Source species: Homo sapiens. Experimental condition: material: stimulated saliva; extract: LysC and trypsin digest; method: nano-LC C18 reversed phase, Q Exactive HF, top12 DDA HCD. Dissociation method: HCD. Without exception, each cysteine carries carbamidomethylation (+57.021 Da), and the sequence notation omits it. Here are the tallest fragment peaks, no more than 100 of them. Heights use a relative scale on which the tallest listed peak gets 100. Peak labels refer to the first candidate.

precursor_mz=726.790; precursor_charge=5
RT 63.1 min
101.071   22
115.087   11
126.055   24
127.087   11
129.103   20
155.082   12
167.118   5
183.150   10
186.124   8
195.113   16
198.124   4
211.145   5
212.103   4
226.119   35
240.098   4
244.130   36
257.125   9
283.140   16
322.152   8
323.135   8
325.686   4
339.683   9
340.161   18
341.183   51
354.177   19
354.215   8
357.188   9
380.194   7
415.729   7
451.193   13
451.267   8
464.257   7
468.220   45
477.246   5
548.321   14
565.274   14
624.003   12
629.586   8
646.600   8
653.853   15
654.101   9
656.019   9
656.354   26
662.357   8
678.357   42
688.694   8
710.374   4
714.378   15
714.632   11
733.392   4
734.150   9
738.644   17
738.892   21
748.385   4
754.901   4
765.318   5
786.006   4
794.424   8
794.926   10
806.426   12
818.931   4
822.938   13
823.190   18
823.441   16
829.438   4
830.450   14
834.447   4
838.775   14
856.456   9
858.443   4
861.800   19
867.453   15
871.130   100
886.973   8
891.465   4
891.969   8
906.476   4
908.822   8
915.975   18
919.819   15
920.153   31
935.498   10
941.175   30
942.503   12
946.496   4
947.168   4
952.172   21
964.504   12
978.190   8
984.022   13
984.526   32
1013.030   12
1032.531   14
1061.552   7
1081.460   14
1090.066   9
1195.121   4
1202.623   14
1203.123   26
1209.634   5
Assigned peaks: y2 +PQ (244.130), y3 +P (341.183), y14++ (754.901), y15++ +Q (818.931), y16++ +P (867.453), y17++ +P (915.975), y18++ +P (964.504), y19++ +P (1013.030), y20++ +P (1061.552), y21++ +G (1090.066), y23++ +PQ (1202.623), y27+++ (919.819), y28+++ +P (952.172), y29+++ +P (984.526), b2 +NP (212.103), b3 +Q (340.161), b4 +Q (468.220), b5 +P (565.274), b6 +L (678.357), y2-H2O (226.119), b3-H2O (322.152), b3-NH3 (323.135), b4-NH3 (451.193), b16-NH3++ (794.424), b18-NH3++ (891.465), int(PQG) (283.140), int(PQQ) (354.177), int(KPQ) (354.215), int(PQGP) (380.194), int(PPAGK) (451.267), int(PQGPP) (477.246), int(PPPAGK) (548.321), imm Q (101.071), b16-NH3++ isotope (794.926), b18-NH3++ isotope (891.969), y27+++ isotope (920.153), y23++ isotope (1203.123)
Call: NPQQPLPPPAGKPQGPPPPPQGGRPHRPPQGQPPQ picked at isotope +1 - 90%
Modifications: none
Chemical formula: C162H250N52O44
Calculated monoisotopic mass: 3627.8923 Da
Share of listed intensity explained: 46%
Protein match: Basic salivary proline-rich protein 3 (PRB3, Q04118)
Residues the ladder does not order: N1-P2, P9-K12, P13-Q14, G22-Q32, P34-Q35